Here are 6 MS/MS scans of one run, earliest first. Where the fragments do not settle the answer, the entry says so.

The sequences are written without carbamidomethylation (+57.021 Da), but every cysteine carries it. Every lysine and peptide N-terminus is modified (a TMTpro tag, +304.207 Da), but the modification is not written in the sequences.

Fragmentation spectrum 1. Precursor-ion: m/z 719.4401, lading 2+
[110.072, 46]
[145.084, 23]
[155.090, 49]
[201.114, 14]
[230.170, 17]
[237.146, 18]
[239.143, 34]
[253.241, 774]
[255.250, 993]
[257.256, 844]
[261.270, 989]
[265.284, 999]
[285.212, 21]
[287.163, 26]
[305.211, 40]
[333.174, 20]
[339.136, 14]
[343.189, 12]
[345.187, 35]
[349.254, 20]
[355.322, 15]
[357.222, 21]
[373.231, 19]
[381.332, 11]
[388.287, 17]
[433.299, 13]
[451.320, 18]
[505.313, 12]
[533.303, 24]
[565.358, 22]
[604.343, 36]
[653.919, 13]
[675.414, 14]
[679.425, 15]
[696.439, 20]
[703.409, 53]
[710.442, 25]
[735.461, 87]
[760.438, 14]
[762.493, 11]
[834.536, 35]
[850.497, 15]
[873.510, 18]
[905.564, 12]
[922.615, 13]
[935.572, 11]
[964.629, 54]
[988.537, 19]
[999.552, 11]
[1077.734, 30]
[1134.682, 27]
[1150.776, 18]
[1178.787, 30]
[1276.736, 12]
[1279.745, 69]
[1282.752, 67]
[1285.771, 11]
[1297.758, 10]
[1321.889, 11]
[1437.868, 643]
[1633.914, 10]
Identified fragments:
| m/z | ion |
|---|---|
| 305.211 | intact tag |
| 451.320 | y1 |
| 505.313 | a2 |
| 533.303 | b2 |
| 565.358 | y2 |
| 604.343 | b3 |
| 675.414 | a4 |
| 703.409 | b4 |
| 710.442 | prec-H2O 2+ |
| 735.461 | y4 |
| 760.438 | b5 |
| 834.536 | y5 |
| 873.510 | b6 |
| 905.564 | y6 |
| 1437.868 | prec |
What it could be: {"PMAVGLNK": "moderate"}

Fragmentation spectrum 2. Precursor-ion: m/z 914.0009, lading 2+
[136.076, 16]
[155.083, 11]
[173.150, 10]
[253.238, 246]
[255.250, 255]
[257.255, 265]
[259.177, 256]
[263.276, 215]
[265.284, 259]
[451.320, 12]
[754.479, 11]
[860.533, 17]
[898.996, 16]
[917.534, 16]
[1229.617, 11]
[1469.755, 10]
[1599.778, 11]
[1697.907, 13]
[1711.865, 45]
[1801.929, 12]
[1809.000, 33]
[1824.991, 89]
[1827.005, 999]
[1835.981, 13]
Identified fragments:
| m/z | ion |
|---|---|
| 136.076 | immonium Y |
| 451.320 | y1 |
| 754.479 | y4 |
| 1229.617 | b9 |
| 1827.005 | prec |
What it could be: {"GTTYSCVGVFK": "moderate"}

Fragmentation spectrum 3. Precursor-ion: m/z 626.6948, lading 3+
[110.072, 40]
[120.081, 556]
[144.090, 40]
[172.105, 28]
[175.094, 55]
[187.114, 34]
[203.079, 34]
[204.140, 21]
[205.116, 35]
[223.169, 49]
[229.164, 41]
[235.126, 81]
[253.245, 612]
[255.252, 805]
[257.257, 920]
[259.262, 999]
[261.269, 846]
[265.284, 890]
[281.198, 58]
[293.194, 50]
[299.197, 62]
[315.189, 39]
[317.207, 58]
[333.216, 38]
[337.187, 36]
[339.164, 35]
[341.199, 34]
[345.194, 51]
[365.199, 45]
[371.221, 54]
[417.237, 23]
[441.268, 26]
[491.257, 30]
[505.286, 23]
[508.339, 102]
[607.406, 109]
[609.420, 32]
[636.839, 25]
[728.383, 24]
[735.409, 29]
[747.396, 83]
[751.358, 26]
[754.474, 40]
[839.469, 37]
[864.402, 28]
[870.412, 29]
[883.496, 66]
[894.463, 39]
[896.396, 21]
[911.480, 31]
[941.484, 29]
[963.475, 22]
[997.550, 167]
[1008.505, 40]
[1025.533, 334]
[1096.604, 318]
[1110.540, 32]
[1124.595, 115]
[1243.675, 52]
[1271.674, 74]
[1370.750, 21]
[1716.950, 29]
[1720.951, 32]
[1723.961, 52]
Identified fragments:
| m/z | ion |
|---|---|
| 120.081 | immonium F |
| 508.339 | y2 |
| 607.406 | y3 |
| 747.396 | b4-NH3 |
| 754.474 | y4 |
| 883.496 | a5 |
| 894.463 | b5-NH3 |
| 911.480 | b5 |
| 1008.505 | b6-NH3 |
| 1025.533 | b6 |
| 1096.604 | a7 |
| 1124.595 | b7 |
| 1243.675 | a8 |
| 1271.674 | b8 |
| 1370.750 | b9 |
What it could be: {"RDSTFNVFVGK": "moderate"}

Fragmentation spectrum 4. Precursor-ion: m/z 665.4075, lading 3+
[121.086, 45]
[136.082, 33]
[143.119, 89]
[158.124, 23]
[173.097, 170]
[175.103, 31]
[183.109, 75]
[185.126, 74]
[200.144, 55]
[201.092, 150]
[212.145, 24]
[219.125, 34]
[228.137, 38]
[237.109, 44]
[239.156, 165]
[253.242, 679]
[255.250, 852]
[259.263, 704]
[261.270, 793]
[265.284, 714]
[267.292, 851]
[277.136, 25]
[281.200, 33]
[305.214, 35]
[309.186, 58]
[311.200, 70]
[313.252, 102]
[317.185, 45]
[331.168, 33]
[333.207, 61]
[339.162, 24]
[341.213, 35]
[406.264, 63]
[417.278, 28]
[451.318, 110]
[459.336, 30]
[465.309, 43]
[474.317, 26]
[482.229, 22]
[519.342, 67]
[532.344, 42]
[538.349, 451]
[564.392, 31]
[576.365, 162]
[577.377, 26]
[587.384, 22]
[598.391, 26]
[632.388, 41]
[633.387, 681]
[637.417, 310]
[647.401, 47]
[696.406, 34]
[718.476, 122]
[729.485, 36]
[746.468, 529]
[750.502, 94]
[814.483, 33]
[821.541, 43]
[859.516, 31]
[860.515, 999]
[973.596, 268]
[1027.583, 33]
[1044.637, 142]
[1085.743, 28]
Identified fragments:
| m/z | ion |
|---|---|
| 305.214 | intact tag |
| 406.264 | b1 |
| 451.318 | y1 |
| 519.342 | b2 |
| 538.349 | y2 |
| 576.365 | b3 |
| 633.387 | b4 |
| 637.417 | y3 |
| 718.476 | a5 |
| 746.468 | b5 |
| 750.502 | y4 |
| 821.541 | y5 |
| 860.515 | b6 |
| 973.596 | b7 |
| 1044.637 | b8 |
What it could be: {"TIGGINIAEALVSK": "very high"}
Modified residues: only the fixed ones
Mass error: -3.1 ppm
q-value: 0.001

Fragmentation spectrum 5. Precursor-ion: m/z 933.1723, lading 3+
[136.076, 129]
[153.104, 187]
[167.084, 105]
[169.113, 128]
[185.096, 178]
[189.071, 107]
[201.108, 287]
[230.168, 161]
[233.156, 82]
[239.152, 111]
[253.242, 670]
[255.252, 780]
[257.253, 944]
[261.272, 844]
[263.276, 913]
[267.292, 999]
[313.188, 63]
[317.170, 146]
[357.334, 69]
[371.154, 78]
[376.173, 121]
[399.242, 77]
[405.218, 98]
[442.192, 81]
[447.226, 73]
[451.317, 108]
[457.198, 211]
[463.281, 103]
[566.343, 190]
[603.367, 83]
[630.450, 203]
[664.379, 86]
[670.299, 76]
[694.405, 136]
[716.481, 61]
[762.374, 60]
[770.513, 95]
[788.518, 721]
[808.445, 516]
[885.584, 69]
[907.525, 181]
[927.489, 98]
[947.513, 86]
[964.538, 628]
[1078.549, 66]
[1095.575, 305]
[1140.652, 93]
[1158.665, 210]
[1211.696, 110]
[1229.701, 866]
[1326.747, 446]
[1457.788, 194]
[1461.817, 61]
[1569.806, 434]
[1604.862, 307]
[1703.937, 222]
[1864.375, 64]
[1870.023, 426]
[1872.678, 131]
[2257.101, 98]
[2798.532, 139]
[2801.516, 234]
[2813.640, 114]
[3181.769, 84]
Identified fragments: nothing assigned
What it could be: no reliable match

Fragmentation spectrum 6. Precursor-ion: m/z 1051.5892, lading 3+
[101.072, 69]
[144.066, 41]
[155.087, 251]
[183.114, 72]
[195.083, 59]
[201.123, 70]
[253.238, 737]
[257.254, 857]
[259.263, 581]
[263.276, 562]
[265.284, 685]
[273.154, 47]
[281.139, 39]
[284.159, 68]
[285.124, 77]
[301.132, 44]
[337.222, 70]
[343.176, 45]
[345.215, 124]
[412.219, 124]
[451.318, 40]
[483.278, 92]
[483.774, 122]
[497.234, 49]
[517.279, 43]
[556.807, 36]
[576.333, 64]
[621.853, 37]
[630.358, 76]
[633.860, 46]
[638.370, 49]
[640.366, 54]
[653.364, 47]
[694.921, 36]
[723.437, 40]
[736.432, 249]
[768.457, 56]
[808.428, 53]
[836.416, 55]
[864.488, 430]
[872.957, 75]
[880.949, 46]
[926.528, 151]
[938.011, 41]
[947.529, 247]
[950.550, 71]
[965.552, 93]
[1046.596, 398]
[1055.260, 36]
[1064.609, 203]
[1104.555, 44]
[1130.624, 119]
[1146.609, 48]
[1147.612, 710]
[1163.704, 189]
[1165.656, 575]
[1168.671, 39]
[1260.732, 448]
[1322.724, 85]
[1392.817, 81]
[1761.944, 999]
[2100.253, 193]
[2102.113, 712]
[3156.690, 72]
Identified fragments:
| m/z | ion |
|---|---|
| 101.072 | immonium Q |
| 451.318 | y1 |
| 497.234 | PGDGIG internal |
| 653.364 | y10-NH3 2+ |
| 736.432 | b5 |
| 768.457 | y4 |
| 864.488 | b6 |
| 872.957 | y15-NH3 2+ |
| 926.528 | y6 |
| 938.011 | y16 2+ |
| 947.529 | b7-H2O |
| 965.552 | b7 |
| 1046.596 | b8-H2O |
| 1064.609 | b8 |
| 1165.656 | b9 |
| 1168.671 | y8 |
| 1260.732 | b10-H2O |
| 1322.724 | y10 |
| 1761.944 | y15 |
What it could be: {"FAGGVQTVTLIPGDGIGPEISASVMK": "high"}
Modified residues: only the fixed ones
Mass error: +0.3 ppm
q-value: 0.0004

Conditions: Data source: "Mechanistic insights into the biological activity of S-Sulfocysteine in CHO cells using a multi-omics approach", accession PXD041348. Taxonomy: Cricetulus griseus. The study examines how S-sulfocysteine, a cysteine derivative used in feeds, is taken up and metabolized by antibody-producing CHO-K1 GS cells during a fed-batch process. Cells fed cysteine or S-sulfocysteine were sampled over culture days for metabolomics and TMT-based proteomics. These runs are high-pH fractions of one TMT-multiplexed day-10 proteome sample. Recorded for this sample: run type: fraction series; strain: CHO-K1 GS; material: cells; extract: tryptic peptides, high pH reversed-phase fraction; fraction: fraction 4. Peptides were produced with trypsin as the protease. Source instrument: timsTOF Pro.